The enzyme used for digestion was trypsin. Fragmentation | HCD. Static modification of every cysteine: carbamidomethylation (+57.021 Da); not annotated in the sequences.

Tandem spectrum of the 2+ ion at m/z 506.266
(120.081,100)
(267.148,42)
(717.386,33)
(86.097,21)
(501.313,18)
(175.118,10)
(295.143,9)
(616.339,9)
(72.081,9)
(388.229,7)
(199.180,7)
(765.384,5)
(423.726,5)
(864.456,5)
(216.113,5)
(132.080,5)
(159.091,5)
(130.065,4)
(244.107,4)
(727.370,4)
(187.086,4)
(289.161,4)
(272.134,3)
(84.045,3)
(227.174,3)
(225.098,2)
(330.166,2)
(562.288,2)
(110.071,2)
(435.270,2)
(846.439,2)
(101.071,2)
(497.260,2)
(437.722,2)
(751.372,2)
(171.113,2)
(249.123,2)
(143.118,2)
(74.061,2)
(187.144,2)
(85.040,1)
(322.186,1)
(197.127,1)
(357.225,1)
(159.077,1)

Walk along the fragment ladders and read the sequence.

Precursor at m/z 506.266 and 2+, hence neutral mass 1010.517 Da.

In the y series, reading runs from the C-terminus and begins at water plus a proton (19.018):
y1 175.118: +156.100 = R
y2 289.161: +114.043 = N
y3 388.229: +99.068 = V
y4 501.313: +113.084 = L/I
y5 616.339: +115.026 = D
y6 717.386: +101.047 = T
y7 864.456: +147.070 = F
Taking the last y ion from MH+ leaves 147.07 = F

Answer: the peptide is FFTDLVNR, with calculated mass 1010.519 Da. The mass differences alone cannot distinguish L from I.

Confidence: very strong
Peak assignments: y1+ (175.118), y2+ (289.161), y3+ (388.229), y4+ (501.313), y5+ (616.339), y6+ (717.386), y7+ (864.456), b2+ (295.143), y2-NH3+ (272.134), y7-H2O+ (846.439), y7-H2O++ (423.726), a2+ (267.148), precursor-H2O++ (497.260), int(FT) (249.123), int(TDL) (330.166), Imm-V (72.081), Imm-T (74.061), Imm-L/I (86.097), Imm-F (120.081)